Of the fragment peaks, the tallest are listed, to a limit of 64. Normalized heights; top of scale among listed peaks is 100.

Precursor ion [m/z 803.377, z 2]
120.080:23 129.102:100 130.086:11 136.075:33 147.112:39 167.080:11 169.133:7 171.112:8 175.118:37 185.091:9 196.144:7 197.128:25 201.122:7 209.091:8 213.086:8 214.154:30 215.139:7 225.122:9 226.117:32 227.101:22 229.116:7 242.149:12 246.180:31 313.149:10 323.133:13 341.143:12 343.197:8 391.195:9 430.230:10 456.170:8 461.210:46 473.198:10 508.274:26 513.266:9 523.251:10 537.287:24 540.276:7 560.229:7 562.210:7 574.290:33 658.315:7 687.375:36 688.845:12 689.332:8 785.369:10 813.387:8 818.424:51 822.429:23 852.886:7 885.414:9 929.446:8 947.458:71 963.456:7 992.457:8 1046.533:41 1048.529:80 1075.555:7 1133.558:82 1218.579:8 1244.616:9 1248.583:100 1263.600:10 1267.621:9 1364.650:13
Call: DNKDSVEMIIGNDR - 99%
Formula: C64H108N20O26S
Calculated mass: 1604.7464 Da
Matched intensity: 43%
Taxon: Mytilus edulis
Precursor neutral mass: 1604.739 Da
Residues the ladder does not order: D1-N2, G11-D13
Peak assignments:
  175.118 y(1)
  461.210 y(4)
  574.290 y(5)
  687.375 y(6)
  818.424 y(7)
  947.458 y(8)
  1046.533 y(9)
  1133.558 y(10)
  1248.583 y(11)
  688.845 y(12)²⁺
  473.198 b(4)
  560.229 b(5)
  929.446 y(8)-H2O
  341.143 b(3)-NH3
  456.170 b(4)-NH3
  171.112 IG internal
  201.122 VE-CO internal
  229.116 VE internal
  430.230 KDSV internal

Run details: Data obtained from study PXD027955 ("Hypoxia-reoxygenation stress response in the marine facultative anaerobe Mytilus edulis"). Organism of origin: Mytilus edulis. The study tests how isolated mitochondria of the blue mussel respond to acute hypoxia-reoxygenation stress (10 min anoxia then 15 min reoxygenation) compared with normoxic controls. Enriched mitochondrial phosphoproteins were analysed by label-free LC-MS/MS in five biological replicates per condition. Sample conditions: material: digestive gland mitochondria; extract: phosphoprotein enrichment; treatment: hypoxia-reoxygenation (10 min anoxia, 15 min reoxygenation). The enzyme used for digestion was trypsin. Instrument for these spectra: Q Exactive.